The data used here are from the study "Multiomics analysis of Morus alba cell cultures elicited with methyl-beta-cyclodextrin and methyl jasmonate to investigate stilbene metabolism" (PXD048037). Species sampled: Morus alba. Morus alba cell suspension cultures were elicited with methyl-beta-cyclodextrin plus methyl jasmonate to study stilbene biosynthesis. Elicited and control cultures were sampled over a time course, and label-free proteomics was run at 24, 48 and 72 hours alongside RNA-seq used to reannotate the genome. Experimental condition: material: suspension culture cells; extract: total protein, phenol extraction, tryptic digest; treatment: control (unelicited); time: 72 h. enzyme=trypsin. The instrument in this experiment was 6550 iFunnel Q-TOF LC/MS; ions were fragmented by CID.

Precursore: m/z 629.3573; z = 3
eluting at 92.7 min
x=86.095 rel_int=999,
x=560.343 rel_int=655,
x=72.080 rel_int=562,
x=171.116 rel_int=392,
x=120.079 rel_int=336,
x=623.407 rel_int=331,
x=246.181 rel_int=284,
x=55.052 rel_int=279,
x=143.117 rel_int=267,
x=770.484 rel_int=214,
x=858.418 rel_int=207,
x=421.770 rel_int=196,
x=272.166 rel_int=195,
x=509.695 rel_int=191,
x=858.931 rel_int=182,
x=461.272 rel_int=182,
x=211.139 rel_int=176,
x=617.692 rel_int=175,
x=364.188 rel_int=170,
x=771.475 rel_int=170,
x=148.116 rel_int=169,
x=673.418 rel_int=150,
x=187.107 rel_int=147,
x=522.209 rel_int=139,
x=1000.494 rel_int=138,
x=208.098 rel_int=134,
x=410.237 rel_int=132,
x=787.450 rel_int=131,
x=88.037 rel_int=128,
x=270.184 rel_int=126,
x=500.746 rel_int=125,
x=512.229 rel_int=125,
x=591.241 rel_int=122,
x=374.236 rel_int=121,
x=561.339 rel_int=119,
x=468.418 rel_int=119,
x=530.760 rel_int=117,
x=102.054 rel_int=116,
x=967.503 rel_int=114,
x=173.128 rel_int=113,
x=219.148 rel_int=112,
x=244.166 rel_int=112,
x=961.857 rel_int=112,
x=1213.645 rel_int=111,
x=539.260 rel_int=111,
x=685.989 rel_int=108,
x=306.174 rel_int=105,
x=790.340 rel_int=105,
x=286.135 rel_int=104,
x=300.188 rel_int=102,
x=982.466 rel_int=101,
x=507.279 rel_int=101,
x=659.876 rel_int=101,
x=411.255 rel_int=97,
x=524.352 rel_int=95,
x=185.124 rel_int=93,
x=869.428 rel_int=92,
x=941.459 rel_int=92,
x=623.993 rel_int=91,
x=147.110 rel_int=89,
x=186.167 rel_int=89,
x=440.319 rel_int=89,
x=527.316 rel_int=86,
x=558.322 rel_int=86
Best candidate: IPISIVFVDDNIVSQVK - 99%
PTMs: none
Theoretical neutral mass: 1885.0561 Da
Precursor mass error: -3.2 ppm
Explained intensity: 40%
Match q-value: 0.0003
From protein: Large ribosomal subunit protein uL3m (L484_020730, W9QM20)
Measured neutral mass: 1885.050 Da
Order not fixed by the main ion series: I1-S4, V8-N11, V16-K17
Ion assignments: 72.08 [immonium V]; 86.10 [immonium L/I]; 120.08 [immonium F]; 246.18 [y2]; 374.24 [y3]; 411.26 [b4]; 461.27 [y4]; 500.75 [y9-NH3 2+]; 524.35 [b5]; 560.34 [y5]; 623.41 [b6]; 673.42 [y6]; 770.48 [b7]; 1000.49 [y9-NH3]; 1213.65 [b11]